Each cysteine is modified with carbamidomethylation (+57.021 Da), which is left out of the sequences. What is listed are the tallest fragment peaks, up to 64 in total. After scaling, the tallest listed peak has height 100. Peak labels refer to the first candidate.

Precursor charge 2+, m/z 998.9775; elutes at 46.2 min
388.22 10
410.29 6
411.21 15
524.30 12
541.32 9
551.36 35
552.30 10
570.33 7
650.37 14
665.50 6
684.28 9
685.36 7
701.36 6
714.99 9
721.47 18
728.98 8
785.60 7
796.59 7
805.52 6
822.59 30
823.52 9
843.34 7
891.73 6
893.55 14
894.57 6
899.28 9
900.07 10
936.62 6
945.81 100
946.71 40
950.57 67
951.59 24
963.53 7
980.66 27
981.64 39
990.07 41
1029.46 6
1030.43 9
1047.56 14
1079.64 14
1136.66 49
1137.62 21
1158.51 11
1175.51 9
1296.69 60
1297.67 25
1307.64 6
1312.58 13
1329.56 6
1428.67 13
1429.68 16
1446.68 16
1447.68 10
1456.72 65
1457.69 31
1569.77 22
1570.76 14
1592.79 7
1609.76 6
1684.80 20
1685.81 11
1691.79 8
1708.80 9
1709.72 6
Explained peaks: y4 at 388.22; y5 +Y at 551.36; y6 +V at 650.37; y7 +A at 721.47; y8 +T at 822.59; y9 +A at 893.55; y10 +G at 950.57; y11 +E at 1079.64; y12 +G at 1136.66; y13 +C at 1296.69; y14 +C at 1456.72; y14++ at 728.98; y15 +L at 1569.77; y15++ at 785.60; y16 +D at 1684.80; b5 at 541.32; b6 +C at 701.36; b9 +CGE at 1047.56; b11 +GA at 1175.51; b14 +TAV at 1446.68; b15 +Y at 1609.76; b16 +V at 1708.80; y8-NH3 at 805.52; b4-H2O at 410.29; b4-NH3 at 411.21; b5-NH3 at 524.30; b6-NH3 at 684.28; b7-H2O at 843.34; b9-H2O at 1029.46; b9-NH3 at 1030.43; b11-NH3 at 1158.51; b13-H2O at 1329.56; b14-H2O at 1428.67; b14-NH3 at 1429.68; b15-NH3 at 1592.79; b16-NH3 at 1691.79; precursor-H2O++ at 990.07; y5 isotope at 552.30; y8 isotope at 823.52; y9 isotope at 894.57; y10 isotope at 951.59; y12 isotope at 1137.62; y13 isotope at 1297.67; b14 isotope at 1447.68; y14 isotope at 1457.69; y15 isotope at 1570.76; y16 isotope at 1685.81; b16 isotope at 1709.72
Peptide call: QALDLCCGEGATAVYVAAK
Posterior probability: 0.99
Other contenders: none
Mods: only the fixed ones
Monoisotopic mass: 1995.9394 Da
Mass error: +0.5 ppm
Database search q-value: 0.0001
Stretches of unproven order: Q1-L3, A17-K19

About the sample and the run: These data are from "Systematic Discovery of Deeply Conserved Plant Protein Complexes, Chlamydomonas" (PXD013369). The analysed material came from Chlamydomonas reinhardtii. Native lysis (liquid N2 grinding, freeze-thaw, NP40 buffer, sonication) or CelLytic PN nuclear extraction; SEC (BioSep-SEC-s4000) or mixed-bed ion exchange (PolyWAX-PolyWAX-PolyCAT); trypsin digestion (SP3 or in solution); C18 desalting; 75 min topspeed CID LC-MS/MS on Orbitrap Fusion or Fusion Lumos. Conditions of this sample: run type: fraction series; material: whole cells; fraction: 50. Enzymatic digestion was performed using trypsin. Acquired with CID fragmentation. Fragment m/z values are accurate only to about 0.5.